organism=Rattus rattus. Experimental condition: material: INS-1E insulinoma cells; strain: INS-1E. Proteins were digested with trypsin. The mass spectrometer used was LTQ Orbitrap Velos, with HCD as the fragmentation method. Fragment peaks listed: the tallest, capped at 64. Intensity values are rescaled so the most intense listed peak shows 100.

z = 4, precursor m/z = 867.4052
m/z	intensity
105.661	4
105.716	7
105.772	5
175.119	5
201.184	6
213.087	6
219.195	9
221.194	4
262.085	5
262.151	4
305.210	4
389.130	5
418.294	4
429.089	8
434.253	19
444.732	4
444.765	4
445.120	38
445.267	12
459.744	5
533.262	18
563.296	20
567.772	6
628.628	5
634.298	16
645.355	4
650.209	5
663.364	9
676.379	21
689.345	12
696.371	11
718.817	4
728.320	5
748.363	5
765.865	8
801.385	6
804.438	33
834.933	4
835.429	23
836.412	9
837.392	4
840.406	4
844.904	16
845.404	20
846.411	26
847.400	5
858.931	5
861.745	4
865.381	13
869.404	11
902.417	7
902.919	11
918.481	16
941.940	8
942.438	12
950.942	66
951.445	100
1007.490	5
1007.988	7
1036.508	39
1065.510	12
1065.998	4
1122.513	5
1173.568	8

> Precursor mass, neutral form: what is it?
From (m/z − 1.00728) × 4 we get 3465.592 Da.

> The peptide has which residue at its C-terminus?
Arginine, i.e. R.

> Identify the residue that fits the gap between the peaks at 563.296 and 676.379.
Measured gap 113.083 versus residue mass 113.084: a match to leucine or isoleucine (L/I).

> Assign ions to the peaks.
175.119	y1 +R
696.371	y6
1036.508	y9 +PQD
1173.568	y10 +H
765.865	y14^2
801.385	y15^2 +A
844.904	y16^2 +S
902.417	y17^2 +D
950.942	y18^2 +P
634.298	y18^3
1007.490	y19^2 +L
1122.513	y21^2 +DD
434.253	b1 +[+304.2054]-E
563.296	b2 +E
676.379	b3 +L
804.438	b4 +Q
918.481	b5 +N
1065.510	b6 +M[+15.9949]
941.940	y18-H2O^2
942.438	y18-NH3^2
213.087	PD internal
262.085	NM[+15.9949] internal
389.130	SADD internal
305.210	whole tag
845.404	y16^2+i
902.919	y17^2+i
951.445	y18^2+i
1007.988	y19^2+i

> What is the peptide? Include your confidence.
[+304.2054]-EELQNM[+15.9949]SADDLPDSASQAAHPQDSALSYR (prob. 99%)

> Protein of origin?
GTPase activating protein and VPS9 domains 1 (Gapvd1, A0A8I5Y674, Rattus norvegicus), residues 1069 to 1097.

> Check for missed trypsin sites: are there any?
Missed sites: 0.

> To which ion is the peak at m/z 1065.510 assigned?
Identity of m/z 1065.510: b6 - the first 6 residues (EELQNM), charge 1+.

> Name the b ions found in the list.
b1, b2, b3, b4, b5 and b6.